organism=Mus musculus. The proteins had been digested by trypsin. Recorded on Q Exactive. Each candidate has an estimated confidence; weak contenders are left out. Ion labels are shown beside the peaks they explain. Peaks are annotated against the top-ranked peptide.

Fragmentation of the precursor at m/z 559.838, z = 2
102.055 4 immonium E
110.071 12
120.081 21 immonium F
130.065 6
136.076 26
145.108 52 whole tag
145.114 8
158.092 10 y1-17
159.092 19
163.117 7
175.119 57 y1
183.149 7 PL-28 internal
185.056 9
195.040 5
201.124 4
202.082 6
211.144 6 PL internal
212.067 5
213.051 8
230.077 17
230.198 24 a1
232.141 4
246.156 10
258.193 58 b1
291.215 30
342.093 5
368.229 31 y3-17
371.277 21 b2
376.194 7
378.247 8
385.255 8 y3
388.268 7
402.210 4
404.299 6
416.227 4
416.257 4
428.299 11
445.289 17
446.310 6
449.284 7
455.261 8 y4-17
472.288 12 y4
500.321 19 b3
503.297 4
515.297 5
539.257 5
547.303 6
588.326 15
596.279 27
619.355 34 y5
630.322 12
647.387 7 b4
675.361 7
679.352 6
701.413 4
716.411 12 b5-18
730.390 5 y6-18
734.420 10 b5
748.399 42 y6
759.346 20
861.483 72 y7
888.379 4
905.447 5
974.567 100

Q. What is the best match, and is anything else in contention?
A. [iTRAQ4plex]-LIEFSPLR 99%

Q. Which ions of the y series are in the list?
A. y1, y3, y4, y5, y6 and y7.

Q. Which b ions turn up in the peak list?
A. b1, b2, b3, b4 and b5.